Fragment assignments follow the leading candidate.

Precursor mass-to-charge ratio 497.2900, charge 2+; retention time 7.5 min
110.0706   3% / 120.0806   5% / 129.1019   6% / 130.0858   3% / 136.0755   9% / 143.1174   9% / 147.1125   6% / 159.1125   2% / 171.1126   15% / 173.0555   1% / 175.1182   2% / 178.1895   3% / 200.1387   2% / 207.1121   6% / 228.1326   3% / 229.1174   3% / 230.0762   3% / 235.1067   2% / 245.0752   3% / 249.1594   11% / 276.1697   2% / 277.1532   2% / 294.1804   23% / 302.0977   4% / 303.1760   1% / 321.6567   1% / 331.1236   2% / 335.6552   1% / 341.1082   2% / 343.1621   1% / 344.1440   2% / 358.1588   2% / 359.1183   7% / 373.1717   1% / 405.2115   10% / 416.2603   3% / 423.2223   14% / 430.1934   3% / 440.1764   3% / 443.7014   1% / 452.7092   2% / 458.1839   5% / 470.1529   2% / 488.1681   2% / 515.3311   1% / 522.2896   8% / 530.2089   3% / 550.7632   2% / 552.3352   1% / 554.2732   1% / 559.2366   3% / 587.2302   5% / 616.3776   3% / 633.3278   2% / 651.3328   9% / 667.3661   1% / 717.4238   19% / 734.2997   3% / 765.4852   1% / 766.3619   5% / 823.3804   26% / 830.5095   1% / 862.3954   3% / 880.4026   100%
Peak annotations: 136.0755 [imm Y] | 175.1182 [y1] | 249.1594 [a2] | 277.1532 [b2] | 303.1760 [y2] | 416.2603 [y3] | 515.3311 [y4] | 616.3776 [y5] | 717.4238 [y6] | 830.5095 [y7]
Putative IDs:
- YITTVIQR (90%)
Modifications: none
Calculated mass: 992.5655 Da
Share of listed intensity explained: 14%
Bond coverage: 7 of 7
Measured neutral mass: 992.565 Da

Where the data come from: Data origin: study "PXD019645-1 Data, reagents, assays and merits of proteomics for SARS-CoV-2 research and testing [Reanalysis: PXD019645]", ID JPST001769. Protease: trypsin. Analysis was carried out on Orbitrap Fusion Lumos.